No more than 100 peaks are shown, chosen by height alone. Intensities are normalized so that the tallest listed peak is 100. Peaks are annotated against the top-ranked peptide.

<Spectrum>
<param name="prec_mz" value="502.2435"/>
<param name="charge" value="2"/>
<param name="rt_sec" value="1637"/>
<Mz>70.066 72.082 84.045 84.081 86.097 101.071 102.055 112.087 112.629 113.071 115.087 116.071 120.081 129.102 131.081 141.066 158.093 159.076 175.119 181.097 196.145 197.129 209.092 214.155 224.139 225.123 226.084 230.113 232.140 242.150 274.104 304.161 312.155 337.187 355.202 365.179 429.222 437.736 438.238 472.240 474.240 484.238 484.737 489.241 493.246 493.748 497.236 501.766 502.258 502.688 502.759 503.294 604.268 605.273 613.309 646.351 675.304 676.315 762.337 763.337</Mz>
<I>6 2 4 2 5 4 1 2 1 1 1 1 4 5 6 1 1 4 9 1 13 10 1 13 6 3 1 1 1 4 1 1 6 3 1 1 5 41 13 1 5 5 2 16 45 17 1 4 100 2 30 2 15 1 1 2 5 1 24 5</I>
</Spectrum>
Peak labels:
- 175.12: y1
- 304.16: y2
- 489.24: y4
- 604.27: y5
- 675.30: y6
- 762.34: y7
- 242.15: b2
- 158.09: y1-NH3
- 224.14: b2-H2O
- 225.12: b2-NH3
- 312.16: b3-NH3
- 497.24: b5-H2O
- 101.07: a1
- 214.16: a2
- 131.08: int. SA-CO
- 141.07: int. SA-H2O
- 159.08: int. SA
- 274.10: int. SAD
- 84.05: Imm-E-H2O
- 86.10: Imm-L/I
- 102.06: Imm-E
- 112.09: Imm-R-NH3
- 605.27: y5 isotope
- 763.34: y7 isotope
ID: QLSADGQER
How sure: 0.99
Close rivals: none
Modifications: none
Theoretical neutral mass: 1002.4730 Da
Error: -0.6 ppm
Bond coverage: 6 of 8
Protein match: AMB antimetabolite synthetase AmbB (ambB, Q9I1H0)

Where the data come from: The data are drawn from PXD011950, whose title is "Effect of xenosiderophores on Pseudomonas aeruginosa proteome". The sample analysed here came from Pseudomonas aeruginosa PAO1. The sample: strain: PAO1; material: cell lysate; medium: iron-starvation medium. The proteins were cleaved with trypsin. The mass spectrometer used for acquisition was Q Exactive.